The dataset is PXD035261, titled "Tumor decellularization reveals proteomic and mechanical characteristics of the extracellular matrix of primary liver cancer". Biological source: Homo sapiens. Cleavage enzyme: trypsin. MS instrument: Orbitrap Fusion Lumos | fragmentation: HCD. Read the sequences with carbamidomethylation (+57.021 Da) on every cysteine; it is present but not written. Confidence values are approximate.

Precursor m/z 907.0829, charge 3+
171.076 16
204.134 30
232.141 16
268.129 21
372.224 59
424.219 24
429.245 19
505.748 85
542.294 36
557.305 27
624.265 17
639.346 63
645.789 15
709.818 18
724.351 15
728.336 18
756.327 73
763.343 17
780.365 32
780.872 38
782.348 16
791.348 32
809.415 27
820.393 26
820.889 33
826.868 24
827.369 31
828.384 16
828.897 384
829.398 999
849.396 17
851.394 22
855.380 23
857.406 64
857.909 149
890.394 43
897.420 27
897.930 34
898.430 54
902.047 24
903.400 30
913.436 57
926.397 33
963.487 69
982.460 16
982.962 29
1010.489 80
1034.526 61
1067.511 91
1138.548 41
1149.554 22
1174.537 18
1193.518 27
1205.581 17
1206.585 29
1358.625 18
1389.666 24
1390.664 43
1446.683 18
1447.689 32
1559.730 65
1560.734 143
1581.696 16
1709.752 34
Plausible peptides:
1) GAP(ox)GDRGEP(ox)GPP(ox)GP(ox)AGFAGPP(ox)GADGQPGAK - 0.30
2) none of these - 0.70
Ions assigned:
171.076 16 none
204.134 30 none
232.141 16 none
268.129 21 internal P(ox)GP
372.224 59 y4
424.219 24 none
429.245 19 none
505.748 85 y11^2
542.294 36 none
557.305 27 y6
624.265 17 none
639.346 63 none
645.789 15 none
709.818 18 none
724.351 15 none
728.336 18 a8
756.327 73 b8
763.343 17 none
780.365 32 none
780.872 38 none
782.348 16 b17-H2O^2
791.348 32 b17^2
809.415 27 none
820.393 26 none
820.889 33 none
826.868 24 b18^2
827.369 31 b18^2 M+1
828.384 16 none
828.897 384 none
829.398 999 none
849.396 17 none
851.394 22 none
855.380 23 b19^2
857.406 64 none
857.909 149 none
890.394 43 none
897.420 27 y20^2
897.930 34 y20^2 M+1
898.430 54 y20^2 M+2
902.047 24 none
903.400 30 none
913.436 57 y10
926.397 33 b10
963.487 69 none
982.460 16 y22^2
982.962 29 y22^2 M+1
1010.489 80 y11
1034.526 61 none
1067.511 91 y12
1138.548 41 y13
1149.554 22 none
1174.537 18 none
1193.518 27 b13
1205.581 17 none
1206.585 29 none
1358.625 18 none
1389.666 24 none
1390.664 43 none
1446.683 18 none
1447.689 32 none
1559.730 65 none
1560.734 143 none
1581.696 16 b17
1709.752 34 b19